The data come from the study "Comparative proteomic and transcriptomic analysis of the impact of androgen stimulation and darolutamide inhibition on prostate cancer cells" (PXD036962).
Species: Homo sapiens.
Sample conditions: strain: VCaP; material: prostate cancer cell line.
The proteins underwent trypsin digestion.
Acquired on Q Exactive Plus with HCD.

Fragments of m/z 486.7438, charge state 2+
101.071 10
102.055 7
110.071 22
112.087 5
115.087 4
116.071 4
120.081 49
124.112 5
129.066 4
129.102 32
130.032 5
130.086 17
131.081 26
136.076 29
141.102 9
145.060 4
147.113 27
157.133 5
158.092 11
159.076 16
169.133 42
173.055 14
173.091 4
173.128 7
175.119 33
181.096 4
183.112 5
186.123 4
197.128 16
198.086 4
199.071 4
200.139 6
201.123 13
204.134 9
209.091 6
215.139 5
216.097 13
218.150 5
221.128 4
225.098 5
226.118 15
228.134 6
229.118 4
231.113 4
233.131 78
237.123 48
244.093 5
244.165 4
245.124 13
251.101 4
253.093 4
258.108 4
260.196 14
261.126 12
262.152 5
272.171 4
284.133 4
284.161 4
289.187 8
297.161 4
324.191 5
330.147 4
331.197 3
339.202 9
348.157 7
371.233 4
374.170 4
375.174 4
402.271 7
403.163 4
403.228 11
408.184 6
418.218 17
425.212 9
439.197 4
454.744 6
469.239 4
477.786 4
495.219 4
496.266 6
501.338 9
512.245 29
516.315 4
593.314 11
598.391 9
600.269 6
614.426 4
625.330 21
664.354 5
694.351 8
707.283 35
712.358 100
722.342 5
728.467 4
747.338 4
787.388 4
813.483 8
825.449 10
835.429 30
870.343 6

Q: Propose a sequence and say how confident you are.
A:
1. M[Oxidation]ISLSYSR: 0.99

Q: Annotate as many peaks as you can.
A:
y6	712.36
a2	233.13
y1	175.12
immonium Y	136.08
y4	512.25
y5	625.33
b2-CH4SO	197.13
y2-NH3	245.12
b2	261.13
y1-NH3	158.09
y7	825.45
y3	425.21
y6-H2O	694.35
b3	348.16
y3-NH3	408.18
precursor-CH4SO^2+	454.74
y2	262.15
immonium R-NH3	112.09
b3-H2O	330.15
b3-CH4SO	284.16
y4-NH3	495.22

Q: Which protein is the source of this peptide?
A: 26S proteasome non-ATPase regulatory subunit 3 (PSMD3, O43242), residues 409 to 416.

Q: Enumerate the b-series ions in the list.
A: b2 and b3.